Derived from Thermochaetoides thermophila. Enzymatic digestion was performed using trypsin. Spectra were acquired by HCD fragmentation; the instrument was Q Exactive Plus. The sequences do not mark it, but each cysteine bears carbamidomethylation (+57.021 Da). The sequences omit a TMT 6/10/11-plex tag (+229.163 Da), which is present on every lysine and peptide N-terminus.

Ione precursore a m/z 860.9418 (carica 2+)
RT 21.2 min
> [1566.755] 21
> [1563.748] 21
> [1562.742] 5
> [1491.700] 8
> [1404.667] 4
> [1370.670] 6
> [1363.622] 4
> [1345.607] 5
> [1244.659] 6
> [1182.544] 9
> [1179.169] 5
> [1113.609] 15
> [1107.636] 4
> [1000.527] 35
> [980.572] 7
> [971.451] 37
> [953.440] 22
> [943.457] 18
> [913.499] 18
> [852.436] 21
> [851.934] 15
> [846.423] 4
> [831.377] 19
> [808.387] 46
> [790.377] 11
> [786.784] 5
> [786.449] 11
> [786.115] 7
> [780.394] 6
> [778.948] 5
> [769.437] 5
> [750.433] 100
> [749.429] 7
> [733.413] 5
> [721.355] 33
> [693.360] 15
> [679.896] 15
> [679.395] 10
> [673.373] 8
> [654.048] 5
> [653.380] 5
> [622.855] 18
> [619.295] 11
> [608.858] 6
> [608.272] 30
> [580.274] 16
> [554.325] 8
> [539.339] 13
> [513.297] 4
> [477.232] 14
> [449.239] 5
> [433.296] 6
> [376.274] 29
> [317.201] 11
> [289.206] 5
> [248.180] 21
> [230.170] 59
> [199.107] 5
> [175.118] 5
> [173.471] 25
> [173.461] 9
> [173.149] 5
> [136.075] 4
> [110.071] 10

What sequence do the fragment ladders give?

The neutral mass is 1719.869 Da for the 2+ precursor at m/z 860.9418.

y series | from C-terminus | start H2O + H+ (19.018):
y1 376.274: +357.256 = K(+229.16)
y2 539.339: +163.065 = Y
y3 653.380: +114.041 = N
y4 750.433: +97.053 = P
y5 913.499: +163.066 = Y
y6 1000.527: +87.028 = S
y7 1113.609: +113.082 = L/I
y8 1244.659: +131.050 = M
Subtracting the last y ion from MH+: 476.22 = a gap that fits C(+57.02) + S, after taking off the terminal +229.16 (order open)

The b ladder begins at 1.007 (a proton) and is read from the N-terminus:
b1 317.201: +316.194 = S with the terminal +229.16
b2 477.232: +160.031 = C(+57.02)
b3 608.272: +131.040 = M
b4 721.355: +113.083 = L/I
b5 808.387: +87.032 = S
b6 971.451: +163.064 = Y
b8 1182.544: +211.093 = a gap that fits N + P (order open)
b9 1345.607: +163.063 = Y
From the final b ion to the full peptide (MH+, water subtracted): 357.26 = K(+229.16)

For the matched peptide, SCMISYPNYK, the calculated mass is 1719.873 Da. Telling L from I takes more than these masses.

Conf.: 0.99
Annotation:
* 376.274 = y1
* 539.339 = y2
* 653.380 = y3
* 750.433 = y4
* 913.499 = y5
* 1000.527 = y6
* 1113.609 = y7
* 1244.659 = y8
* 317.201 = b1
* 477.232 = b2
* 608.272 = b3
* 721.355 = b4
* 808.387 = b5
* 971.451 = b6
* 1182.544 = b8
* 1345.607 = b9
* 733.413 = y4-NH3
* 790.377 = b5-H2O
* 953.440 = b6-H2O
* 289.206 = a1
* 449.239 = a2
* 580.274 = a3
* 693.360 = a4
* 780.394 = a5
* 943.457 = a6
* 851.934 = prec-H2O++
* 852.436 = prec-NH3++
* 136.075 = imm(Y)
* 230.170 = tag ion